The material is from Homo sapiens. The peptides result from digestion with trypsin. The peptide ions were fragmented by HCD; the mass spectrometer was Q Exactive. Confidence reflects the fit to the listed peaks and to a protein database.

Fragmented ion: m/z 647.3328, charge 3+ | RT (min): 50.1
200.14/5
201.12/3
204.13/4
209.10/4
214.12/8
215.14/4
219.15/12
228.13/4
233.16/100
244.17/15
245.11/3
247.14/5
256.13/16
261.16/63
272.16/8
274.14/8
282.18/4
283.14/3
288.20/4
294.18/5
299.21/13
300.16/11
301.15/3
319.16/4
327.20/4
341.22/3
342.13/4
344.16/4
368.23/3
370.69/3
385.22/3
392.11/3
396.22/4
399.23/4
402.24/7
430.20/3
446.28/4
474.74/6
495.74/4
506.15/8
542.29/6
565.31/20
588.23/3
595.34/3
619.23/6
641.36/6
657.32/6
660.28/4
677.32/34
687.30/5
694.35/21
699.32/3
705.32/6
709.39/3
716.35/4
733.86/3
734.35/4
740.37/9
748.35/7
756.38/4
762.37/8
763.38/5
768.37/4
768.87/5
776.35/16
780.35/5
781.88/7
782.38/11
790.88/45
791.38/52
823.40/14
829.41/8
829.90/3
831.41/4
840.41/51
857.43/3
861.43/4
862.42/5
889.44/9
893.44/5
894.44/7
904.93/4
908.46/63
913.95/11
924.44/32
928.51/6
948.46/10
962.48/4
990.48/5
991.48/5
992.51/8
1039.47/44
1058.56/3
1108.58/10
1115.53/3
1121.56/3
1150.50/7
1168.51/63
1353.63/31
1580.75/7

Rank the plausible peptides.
{"IFVGGIK(+57.02)EDTEEYNLR": "90%"}

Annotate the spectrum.
m/z 200.14: internal NL-CO
m/z 214.12: internal VGG
m/z 219.15: internal FV-CO
m/z 228.13: internal NL
m/z 233.16: a2
m/z 247.14: internal FV
m/z 261.16: b2
m/z 288.20: y2
m/z 299.21: internal IK(+57.02)
m/z 327.20: internal VGGI
m/z 385.22: y3-NH3
m/z 402.24: y3
m/z 430.20: internal K(+57.02)ED
m/z 565.31: y4
m/z 677.32: y10(2+)
m/z 694.35: y5
m/z 733.86: y11(2+)
m/z 734.35: y11(2+) 13C
m/z 762.37: y12(2+)
m/z 781.88: y13-H2O(2+)
m/z 782.38: y13-H2O(2+) 13C
m/z 790.88: y13(2+)
m/z 791.38: y13(2+) 13C
m/z 823.40: y6
m/z 831.41: y14-H2O(2+)
m/z 840.41: y14(2+)
m/z 913.95: y15(2+)
m/z 924.44: y7
m/z 1039.47: y8
m/z 1150.50: y9-H2O
m/z 1168.51: y9
m/z 1353.63: y10
m/z 1580.75: y13